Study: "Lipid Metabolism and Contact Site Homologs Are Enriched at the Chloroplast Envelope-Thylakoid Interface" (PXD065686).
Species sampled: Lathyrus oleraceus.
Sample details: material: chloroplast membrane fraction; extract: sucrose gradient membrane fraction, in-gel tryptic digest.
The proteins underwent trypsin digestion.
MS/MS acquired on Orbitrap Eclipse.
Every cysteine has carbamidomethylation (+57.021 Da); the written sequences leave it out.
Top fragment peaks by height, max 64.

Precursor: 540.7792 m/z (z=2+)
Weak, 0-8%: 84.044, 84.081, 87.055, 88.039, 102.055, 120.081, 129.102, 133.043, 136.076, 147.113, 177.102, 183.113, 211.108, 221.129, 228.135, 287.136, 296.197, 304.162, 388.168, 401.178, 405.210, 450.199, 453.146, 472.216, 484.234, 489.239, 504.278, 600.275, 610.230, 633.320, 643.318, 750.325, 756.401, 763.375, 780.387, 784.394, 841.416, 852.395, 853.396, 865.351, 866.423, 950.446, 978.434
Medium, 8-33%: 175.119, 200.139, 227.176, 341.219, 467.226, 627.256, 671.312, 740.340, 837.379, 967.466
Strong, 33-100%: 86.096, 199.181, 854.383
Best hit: ILNLCYER - very high, 99%
Modified residues: only the fixed ones; Formula: C47H77N13O14S; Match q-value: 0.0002; Protein: Inactive ATP-dependent zinc metalloprotease FTSHI 2 (KIW84_058165, A0A9D5APW6); Position in protein: 810-817; Protein's organism: Pisum sativum
Fragment assignments:
y1 175.119
y2 304.162
y3 467.226
y4 627.256
y5 740.340
y6 854.383
y7 967.466
y7++ 484.234
b2 227.176
b3 341.219
y2-NH3 287.136
y3-NH3 450.199
y4-NH3 610.230
y7-NH3 950.446
a2 199.181
internal LN-CO 200.139
internal LN 228.135
internal NLC 388.168
internal CYE 453.146
Imm-E-H2O 84.044
Imm-L/I 86.096
Imm-N 87.055
Imm-E 102.055
Imm-C(cam) 133.043
Imm-Y 136.076